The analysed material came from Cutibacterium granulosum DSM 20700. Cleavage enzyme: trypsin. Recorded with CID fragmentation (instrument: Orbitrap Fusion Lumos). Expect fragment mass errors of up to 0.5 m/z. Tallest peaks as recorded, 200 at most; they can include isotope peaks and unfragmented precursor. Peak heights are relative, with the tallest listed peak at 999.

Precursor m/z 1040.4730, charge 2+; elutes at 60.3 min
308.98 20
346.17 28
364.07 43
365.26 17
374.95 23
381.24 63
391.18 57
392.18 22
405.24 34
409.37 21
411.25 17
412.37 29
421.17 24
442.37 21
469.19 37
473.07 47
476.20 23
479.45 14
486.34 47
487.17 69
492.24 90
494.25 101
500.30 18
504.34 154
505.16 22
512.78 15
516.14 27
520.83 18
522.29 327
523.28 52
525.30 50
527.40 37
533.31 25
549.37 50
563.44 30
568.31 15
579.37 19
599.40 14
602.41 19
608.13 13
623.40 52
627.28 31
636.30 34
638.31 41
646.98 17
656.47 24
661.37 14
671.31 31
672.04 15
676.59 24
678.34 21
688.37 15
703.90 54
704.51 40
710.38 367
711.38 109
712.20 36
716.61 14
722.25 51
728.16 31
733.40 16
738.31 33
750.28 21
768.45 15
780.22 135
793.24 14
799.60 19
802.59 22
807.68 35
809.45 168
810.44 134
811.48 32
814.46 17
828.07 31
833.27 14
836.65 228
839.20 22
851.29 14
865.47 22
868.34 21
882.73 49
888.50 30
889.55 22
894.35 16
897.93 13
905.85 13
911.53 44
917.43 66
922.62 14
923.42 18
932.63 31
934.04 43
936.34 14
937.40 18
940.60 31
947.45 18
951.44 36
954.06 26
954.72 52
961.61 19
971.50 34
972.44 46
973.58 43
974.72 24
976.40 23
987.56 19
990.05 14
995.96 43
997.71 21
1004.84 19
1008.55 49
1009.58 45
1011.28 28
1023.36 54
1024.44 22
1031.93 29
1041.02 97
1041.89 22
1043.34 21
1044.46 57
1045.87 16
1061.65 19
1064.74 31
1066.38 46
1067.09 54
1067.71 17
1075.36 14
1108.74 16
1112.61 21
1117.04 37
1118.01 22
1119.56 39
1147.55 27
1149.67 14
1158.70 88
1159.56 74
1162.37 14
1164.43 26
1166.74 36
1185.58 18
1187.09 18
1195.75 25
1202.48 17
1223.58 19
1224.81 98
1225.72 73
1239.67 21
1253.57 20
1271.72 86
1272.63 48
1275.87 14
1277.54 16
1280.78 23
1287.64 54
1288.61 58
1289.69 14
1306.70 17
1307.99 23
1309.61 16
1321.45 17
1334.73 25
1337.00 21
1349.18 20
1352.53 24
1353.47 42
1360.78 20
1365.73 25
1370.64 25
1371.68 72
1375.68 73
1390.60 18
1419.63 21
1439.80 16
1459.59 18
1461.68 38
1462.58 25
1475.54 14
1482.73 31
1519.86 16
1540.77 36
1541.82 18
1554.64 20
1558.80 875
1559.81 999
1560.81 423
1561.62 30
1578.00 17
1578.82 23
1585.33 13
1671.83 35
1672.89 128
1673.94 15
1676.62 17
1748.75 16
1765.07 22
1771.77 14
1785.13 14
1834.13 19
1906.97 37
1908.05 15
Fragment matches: 405.24 [y3] | 492.24 [y4] | 623.40 [y5] | 710.38 [y6] | 809.45 [y7] | 972.44 [y8] | 1158.70 [y10] | 1287.64 [y11] | 1461.68 [y13] | 1558.80 [y14] | 780.22 [y14++] | 1671.83 [y15] | 836.65 [y15++] | 409.37 [b4] | 522.29 [b5] | 1271.72 [b12] | 1370.64 [b13] | 1540.77 [y14-H2O] | 391.18 [b4-H2O] | 504.34 [b5-H2O] | 381.24 [a4] | 494.25 [a5] | 678.34 [a7] | 505.16 [b5-H2O 13C] | 523.28 [b5 13C] | 711.38 [y6 13C] | 1159.56 [y10 13C] | 1272.63 [b12 13C] | 1462.58 [y13 13C] | 1541.82 [y14-H2O 13C] | 1559.81 [y14 13C]
Suggested sequence: TSGYLPSSEDAYVSMSMVR, 99%
Calculated monoisotopic mass: 2078.9289 Da; Mass error: +1.2 ppm; Intensity explained: 46%; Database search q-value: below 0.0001; Source protein: Transcription termination factor Rho (rho, U1FFI1); Residues: 313-331; Taxon: Cutibacterium granulosum; Precursor neutral mass: 2078.931 Da; Order not shown by the fragments: T1-Y4, D10-A11, M17-R19